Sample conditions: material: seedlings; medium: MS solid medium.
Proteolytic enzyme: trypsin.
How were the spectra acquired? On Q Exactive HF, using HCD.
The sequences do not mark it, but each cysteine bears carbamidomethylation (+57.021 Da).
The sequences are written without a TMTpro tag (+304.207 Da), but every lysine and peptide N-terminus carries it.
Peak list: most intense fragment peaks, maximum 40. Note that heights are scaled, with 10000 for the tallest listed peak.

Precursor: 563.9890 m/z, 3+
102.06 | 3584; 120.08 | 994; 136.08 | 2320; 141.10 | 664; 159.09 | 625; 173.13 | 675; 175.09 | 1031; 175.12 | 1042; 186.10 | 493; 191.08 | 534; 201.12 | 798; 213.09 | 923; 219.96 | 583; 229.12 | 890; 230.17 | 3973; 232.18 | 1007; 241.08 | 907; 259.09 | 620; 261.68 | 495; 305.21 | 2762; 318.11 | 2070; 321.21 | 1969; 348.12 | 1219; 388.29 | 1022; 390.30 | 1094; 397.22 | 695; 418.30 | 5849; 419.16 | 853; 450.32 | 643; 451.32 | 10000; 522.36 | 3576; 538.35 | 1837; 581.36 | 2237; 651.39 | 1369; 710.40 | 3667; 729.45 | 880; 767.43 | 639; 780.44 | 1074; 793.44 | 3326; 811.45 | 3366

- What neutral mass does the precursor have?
  Neutral mass: 1688.945 Da; formula: (m/z − 1.00728) × 3.

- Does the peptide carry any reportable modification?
  No modification to report.

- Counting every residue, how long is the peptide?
  The peptide has 9 residues.

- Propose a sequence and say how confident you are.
  - LYETVEEAK, confident, 99%

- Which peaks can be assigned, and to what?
  E immonium at 102.06; Y immonium at 136.08; TV-28 internal at 173.13; TV internal at 201.12; VE internal at 229.12; EE-18 internal at 241.08; EE internal at 259.09; y2^2 at 261.68; cleaved tag at 305.21; a1 at 390.30; b1 at 418.30; y1 at 451.32; y2 at 522.36; b2 at 581.36; y3 at 651.39; b3 at 710.40; y4 at 780.44; b4-18 at 793.44; b4 at 811.45

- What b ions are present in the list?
  b1, b2, b3 and b4.